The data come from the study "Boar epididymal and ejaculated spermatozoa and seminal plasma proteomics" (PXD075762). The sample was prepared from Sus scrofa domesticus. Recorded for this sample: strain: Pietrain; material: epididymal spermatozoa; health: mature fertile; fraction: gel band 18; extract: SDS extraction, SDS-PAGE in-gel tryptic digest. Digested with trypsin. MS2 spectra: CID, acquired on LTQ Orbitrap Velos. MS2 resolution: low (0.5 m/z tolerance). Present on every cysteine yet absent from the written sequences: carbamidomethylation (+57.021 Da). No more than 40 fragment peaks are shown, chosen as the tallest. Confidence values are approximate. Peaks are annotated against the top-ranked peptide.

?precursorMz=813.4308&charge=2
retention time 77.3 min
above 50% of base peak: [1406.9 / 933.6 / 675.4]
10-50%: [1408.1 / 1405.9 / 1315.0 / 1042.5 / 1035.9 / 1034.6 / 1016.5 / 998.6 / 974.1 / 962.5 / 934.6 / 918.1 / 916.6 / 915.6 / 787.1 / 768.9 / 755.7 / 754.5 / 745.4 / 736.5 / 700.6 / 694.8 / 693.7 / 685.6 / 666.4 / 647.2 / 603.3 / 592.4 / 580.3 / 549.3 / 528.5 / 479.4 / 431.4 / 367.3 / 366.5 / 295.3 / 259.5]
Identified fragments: y5 549.3 | y8 +PTW 933.6 | y9 +T 1034.6 | y12 2+ +ALL 666.4 | b2 +FF 295.3 | b4 +AL 479.4 | b5 +L 592.4 | b12 1405.9 | y8-H2O 915.6 | y9-H2O 1016.5 | b6-H2O 675.4 | y8-H2O M+1 916.6 | y8 M+1 934.6
Proposed peptide: FFALLTPTWKAETT (confidence 0.99)
Elemental formula: C79H116N16O21
Mass error: -1.9 ppm
Cleavages seen: 6 of 13
Measured neutral mass: 1624.847 Da